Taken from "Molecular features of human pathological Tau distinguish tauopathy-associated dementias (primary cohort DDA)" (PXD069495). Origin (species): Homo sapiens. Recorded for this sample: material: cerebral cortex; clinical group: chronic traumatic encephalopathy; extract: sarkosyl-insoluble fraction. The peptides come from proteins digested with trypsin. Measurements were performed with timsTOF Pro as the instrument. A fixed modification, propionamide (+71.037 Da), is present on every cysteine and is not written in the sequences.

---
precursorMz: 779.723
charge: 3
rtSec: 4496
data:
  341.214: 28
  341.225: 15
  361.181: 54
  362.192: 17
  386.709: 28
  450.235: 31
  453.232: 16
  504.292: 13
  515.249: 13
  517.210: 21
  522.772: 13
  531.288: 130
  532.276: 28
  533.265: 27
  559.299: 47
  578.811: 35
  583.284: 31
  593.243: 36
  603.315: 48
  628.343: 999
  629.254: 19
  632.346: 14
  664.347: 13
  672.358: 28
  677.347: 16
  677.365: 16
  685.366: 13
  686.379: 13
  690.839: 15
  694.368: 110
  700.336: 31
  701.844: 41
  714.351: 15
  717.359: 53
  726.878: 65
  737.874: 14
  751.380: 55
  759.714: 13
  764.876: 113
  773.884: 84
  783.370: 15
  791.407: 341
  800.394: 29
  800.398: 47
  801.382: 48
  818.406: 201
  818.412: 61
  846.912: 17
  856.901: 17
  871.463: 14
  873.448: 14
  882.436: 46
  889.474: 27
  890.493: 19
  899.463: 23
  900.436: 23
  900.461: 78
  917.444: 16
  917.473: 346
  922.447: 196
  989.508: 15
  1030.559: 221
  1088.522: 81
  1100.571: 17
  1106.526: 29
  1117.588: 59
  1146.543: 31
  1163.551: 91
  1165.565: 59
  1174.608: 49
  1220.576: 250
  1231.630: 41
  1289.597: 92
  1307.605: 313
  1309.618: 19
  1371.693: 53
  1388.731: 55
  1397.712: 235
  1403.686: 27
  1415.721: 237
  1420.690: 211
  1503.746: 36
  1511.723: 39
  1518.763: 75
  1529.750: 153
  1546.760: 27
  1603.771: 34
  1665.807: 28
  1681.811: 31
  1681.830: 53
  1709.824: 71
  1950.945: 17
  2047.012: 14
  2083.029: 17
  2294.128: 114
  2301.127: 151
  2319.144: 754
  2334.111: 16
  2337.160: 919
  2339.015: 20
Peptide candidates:
#1 CLADGNPPPHFSISKQNPSTR: probable, 90%
Modifications: only the fixed ones | Formula: C100H157N31O32S | Monoisotopic mass: 2336.1332 Da | Intensity explained: 33% | Bond coverage: 5 of 20 | Species: Homo sapiens | Neutral mass: 2336.147 Da
Peak identities: y8-H2O++ (450.235), y10++ (559.299), b13-H2O++ (701.844), b15++ (818.406), b16++ (882.436), y8-H2O (899.463), y8-NH3 (900.461), y8 (917.473), y9 (1030.559), y10-NH3 (1100.571), y10 (1117.588), b11 (1220.576), b12-H2O (1289.597), b12 (1307.605), b13 (1420.690), prec (2337.160)